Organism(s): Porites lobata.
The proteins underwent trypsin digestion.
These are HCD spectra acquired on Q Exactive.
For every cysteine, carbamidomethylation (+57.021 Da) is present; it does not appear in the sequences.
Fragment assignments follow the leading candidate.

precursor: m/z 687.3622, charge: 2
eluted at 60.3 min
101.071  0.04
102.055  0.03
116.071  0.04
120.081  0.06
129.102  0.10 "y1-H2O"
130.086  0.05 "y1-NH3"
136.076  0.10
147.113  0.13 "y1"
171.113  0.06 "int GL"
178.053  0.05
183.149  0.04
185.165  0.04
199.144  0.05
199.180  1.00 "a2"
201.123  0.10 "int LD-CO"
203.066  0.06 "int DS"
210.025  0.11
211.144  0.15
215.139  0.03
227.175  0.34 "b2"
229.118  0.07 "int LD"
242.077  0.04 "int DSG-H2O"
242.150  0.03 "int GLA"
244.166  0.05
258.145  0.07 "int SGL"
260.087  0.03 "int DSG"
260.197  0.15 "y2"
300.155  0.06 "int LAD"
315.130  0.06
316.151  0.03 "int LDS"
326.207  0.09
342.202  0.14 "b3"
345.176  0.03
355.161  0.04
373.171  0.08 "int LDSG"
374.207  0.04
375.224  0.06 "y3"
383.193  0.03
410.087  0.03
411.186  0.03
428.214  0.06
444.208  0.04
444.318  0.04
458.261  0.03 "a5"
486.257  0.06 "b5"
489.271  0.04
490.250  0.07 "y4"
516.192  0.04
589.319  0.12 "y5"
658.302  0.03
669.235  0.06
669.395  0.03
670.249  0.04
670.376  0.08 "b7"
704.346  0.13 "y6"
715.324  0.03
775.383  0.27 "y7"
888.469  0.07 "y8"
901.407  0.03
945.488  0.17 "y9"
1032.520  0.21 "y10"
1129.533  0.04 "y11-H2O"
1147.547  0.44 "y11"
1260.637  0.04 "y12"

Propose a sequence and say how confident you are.
LLDSGLADVDDIK - 99%